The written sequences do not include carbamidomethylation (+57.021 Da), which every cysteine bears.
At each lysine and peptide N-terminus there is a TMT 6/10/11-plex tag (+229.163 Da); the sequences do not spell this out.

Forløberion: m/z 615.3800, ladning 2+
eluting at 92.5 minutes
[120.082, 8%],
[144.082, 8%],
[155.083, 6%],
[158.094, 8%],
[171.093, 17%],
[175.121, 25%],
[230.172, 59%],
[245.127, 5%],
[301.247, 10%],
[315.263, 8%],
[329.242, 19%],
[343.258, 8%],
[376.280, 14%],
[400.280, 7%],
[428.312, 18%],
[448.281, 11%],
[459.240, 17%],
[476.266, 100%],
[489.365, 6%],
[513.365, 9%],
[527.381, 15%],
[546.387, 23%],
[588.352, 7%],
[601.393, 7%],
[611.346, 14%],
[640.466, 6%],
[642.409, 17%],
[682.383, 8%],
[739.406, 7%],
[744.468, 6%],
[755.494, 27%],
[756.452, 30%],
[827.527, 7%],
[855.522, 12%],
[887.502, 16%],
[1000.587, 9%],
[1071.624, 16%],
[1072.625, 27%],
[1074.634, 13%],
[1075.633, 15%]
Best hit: LGLENVLSR [99%]
Mods: only the fixed ones
Explained intensity: 34%
Cleavages seen: 7 of 8
Source protein: Glutamate--tRNA ligase (gltX, Q250Q8)
Termini: one end was not made by the enzyme
Residues whose order the peaks leave open: L7-S8
Interpreted peaks: 158.094 [y1-NH3], 175.121 [y1], 230.172 [whole tag], 245.127 [y2-NH3], 315.263 [a1], 343.258 [b1], 400.280 [b2], 513.365 [b3], 588.352 [y5], 642.409 [b4], 756.452 [b5], 827.527 [a6], 855.522 [b6], 887.502 [y8]

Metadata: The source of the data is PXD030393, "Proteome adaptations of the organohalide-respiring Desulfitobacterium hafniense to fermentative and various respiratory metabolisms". The sample under study is from Desulfitobacterium hafniense DCB-2. Sample conditions: strain: DCB-2; material: cells; extract: OFF-Gel peptide fraction; fraction: 07. Protease used: trypsin. Precursors were fragmented using HCD; instrument: Orbitrap Fusion Lumos.